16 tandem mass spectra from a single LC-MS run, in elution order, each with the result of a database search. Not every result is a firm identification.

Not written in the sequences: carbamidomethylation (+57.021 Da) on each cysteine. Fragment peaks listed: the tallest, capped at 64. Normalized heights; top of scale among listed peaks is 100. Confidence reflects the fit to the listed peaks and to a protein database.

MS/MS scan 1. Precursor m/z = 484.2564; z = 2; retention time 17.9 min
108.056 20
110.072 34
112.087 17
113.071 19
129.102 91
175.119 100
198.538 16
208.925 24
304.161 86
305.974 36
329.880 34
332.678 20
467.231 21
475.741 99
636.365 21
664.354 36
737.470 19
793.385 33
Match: unidentified
Observed mass: 966.498 Da

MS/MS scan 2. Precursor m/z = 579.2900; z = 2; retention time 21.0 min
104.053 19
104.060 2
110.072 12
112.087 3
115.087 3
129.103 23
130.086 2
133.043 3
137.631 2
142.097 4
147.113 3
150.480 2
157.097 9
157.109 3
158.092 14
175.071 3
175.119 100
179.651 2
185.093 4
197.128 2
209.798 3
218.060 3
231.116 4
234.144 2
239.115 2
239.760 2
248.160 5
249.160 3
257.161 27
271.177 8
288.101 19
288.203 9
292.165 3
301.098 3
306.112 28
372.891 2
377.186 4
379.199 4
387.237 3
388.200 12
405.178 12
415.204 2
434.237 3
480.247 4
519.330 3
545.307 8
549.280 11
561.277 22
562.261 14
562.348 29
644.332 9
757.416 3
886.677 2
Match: no peptide assigned
Observed mass: 1156.565 Da

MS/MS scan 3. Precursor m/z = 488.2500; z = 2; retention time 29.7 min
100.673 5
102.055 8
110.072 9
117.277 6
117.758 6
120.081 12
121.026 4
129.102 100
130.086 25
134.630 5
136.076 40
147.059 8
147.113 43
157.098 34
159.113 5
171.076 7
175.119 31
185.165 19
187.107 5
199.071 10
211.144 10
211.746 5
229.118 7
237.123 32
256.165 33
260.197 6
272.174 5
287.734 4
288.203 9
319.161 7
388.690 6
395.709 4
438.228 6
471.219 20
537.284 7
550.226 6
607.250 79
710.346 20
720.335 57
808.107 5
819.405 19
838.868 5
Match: unassigned
Observed mass: 974.485 Da

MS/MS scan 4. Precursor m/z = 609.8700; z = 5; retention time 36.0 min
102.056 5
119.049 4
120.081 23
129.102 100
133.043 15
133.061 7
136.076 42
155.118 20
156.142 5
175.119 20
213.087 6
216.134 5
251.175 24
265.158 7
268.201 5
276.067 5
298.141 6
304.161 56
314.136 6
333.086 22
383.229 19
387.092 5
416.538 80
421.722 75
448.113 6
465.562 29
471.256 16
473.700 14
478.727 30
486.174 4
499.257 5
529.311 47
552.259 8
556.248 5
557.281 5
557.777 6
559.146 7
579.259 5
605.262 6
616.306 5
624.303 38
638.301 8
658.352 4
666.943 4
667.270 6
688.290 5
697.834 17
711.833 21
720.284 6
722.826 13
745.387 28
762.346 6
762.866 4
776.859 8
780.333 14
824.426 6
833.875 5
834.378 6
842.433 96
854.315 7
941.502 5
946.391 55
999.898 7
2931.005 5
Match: unknown
Observed mass: 3044.314 Da

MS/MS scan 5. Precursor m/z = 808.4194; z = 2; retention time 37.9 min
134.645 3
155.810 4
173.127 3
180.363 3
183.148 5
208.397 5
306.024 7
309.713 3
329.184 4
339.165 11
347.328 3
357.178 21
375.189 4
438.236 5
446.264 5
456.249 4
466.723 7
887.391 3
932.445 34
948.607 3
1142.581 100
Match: VTSSVPLPSGSTSSPGR [0.60]
Observed mass: 1614.824 Da
Labelled peaks:
173.127  a2
357.178  b4-H2O
375.189  b4
456.249  b5-H2O
466.723  y10(2+)
932.445  y10
1142.581  y12

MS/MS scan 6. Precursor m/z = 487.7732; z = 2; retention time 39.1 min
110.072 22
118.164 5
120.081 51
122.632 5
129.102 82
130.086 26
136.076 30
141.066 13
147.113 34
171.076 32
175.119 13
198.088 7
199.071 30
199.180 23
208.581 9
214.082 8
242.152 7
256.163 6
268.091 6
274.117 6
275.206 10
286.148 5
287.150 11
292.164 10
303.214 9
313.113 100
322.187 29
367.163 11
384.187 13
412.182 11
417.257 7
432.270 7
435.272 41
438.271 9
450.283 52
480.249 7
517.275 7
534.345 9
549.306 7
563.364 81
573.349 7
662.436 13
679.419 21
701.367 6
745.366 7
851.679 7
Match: unassigned
Observed mass: 973.532 Da

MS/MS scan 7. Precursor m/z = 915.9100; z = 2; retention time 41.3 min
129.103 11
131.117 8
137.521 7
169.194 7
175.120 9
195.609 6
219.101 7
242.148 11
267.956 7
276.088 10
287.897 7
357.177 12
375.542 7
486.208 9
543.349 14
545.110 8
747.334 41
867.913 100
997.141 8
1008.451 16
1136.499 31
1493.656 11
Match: no reliable match
Observed mass: 1829.805 Da

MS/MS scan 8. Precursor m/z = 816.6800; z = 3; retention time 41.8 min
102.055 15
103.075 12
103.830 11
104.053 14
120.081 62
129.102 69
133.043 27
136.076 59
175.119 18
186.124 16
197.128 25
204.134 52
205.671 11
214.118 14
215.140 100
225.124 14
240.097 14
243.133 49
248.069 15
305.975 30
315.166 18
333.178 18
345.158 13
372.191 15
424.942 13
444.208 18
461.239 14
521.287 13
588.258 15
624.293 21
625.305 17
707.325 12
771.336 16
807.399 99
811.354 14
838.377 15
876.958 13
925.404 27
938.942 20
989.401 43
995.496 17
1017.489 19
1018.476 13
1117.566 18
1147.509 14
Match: no reliable match
Observed mass: 2447.018 Da

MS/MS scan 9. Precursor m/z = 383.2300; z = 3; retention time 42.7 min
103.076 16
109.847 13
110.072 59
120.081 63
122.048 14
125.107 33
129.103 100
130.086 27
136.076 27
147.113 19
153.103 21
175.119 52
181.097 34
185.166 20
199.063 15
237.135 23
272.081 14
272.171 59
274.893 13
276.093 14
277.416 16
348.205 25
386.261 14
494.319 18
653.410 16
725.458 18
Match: unidentified
Observed mass: 1146.668 Da

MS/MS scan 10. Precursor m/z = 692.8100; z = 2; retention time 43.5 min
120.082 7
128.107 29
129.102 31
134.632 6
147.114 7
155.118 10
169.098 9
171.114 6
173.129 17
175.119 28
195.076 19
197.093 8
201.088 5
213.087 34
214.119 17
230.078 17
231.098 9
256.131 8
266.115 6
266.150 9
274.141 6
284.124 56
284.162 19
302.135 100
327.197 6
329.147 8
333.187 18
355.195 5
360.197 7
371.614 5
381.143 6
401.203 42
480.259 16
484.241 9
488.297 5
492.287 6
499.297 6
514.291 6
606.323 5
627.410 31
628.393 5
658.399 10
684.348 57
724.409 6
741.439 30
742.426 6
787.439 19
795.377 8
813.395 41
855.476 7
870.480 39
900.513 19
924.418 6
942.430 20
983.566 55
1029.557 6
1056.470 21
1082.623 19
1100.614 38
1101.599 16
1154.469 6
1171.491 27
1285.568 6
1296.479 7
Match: no peptide assigned
Observed mass: 1383.605 Da

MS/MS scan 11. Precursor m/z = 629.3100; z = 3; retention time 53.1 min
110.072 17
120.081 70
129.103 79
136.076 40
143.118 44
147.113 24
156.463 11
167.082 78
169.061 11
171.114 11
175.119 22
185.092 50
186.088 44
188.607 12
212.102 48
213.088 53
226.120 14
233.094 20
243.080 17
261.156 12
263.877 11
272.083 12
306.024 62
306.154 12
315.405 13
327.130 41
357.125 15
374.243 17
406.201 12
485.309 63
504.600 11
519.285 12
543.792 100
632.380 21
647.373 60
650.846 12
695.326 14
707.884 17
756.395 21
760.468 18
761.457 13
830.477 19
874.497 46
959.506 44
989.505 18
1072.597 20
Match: EMNPNYTEFKFPQIK [0.98]
Calculated mass: 1884.9080 Da | Matched intensity: 31% | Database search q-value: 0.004 | Observed mass: 1884.908 Da
Labelled peaks:
120.081  imm. F
129.103  y1-H2O
136.076  imm. Y
147.113  y1
233.094  a2
243.080  b2-H2O
357.125  b3-H2O
485.309  y4
504.600  y12(3+)
632.380  y5
650.846  y10(2+)
707.884  y11(2+)
756.395  y12(2+)
760.468  y6

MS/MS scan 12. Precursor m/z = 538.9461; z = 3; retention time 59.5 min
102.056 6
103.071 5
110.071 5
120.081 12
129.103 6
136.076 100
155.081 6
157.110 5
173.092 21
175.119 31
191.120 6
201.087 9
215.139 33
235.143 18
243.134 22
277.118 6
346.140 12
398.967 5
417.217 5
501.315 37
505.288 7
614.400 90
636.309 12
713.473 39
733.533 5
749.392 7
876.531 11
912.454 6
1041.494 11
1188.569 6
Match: LELAFEYLMSKDR [0.98]
Calculated mass: 1613.8123 Da | Matched intensity: 45% | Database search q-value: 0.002 | Protein: Sorting nexin-17 (SNX17, Q15036) | Taxon: Homo sapiens | Observed mass: 1613.816 Da
Labelled peaks:
120.081  imm. F
136.076  imm. Y
175.119  y1
215.139  a2
243.134  b2
277.118  int. FE
636.309  y5
749.392  y6
912.454  y7
1041.494  y8
1188.569  y9

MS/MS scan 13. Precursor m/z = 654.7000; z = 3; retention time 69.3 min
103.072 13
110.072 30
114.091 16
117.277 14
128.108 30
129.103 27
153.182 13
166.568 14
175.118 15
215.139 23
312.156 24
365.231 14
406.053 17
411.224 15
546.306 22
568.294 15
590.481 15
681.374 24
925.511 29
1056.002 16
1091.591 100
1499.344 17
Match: unidentified
Observed mass: 1961.078 Da

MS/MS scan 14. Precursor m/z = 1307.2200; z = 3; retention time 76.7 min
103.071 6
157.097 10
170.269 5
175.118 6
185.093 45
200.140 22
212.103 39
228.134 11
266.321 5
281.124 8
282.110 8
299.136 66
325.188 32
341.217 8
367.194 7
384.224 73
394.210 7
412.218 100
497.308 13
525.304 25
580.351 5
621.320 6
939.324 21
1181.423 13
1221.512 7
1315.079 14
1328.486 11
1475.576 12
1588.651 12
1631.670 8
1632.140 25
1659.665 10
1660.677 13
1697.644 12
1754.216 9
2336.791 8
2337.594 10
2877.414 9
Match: unknown
Observed mass: 3918.638 Da

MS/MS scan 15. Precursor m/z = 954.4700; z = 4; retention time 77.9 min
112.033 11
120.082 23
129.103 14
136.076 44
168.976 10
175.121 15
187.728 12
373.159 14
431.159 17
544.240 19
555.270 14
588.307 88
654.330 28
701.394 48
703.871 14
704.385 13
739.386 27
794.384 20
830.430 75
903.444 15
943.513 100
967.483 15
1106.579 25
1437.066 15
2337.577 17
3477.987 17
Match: no reliable match
Observed mass: 3813.851 Da

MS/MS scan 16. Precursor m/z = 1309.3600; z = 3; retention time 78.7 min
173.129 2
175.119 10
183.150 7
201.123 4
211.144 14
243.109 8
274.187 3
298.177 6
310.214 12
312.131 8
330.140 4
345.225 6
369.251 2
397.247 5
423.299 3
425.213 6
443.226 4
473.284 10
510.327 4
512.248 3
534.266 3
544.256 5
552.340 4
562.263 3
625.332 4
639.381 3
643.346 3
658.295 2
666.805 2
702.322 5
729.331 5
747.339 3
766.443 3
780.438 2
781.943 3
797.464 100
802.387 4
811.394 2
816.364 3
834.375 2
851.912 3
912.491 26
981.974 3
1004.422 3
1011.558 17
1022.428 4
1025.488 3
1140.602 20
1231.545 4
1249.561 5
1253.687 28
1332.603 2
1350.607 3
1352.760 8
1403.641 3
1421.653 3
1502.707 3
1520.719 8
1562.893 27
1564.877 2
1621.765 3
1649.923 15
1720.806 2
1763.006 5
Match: none found
Observed mass: 3925.058 Da

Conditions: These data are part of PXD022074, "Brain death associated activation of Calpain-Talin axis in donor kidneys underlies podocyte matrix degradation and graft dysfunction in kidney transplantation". The biological source of the sample is Homo sapiens. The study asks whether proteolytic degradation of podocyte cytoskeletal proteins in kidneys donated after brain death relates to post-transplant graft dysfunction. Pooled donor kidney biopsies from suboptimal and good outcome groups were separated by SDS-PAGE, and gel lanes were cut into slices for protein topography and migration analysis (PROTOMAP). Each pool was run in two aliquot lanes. Protease used: trypsin. The instrument used was Q Exactive HF.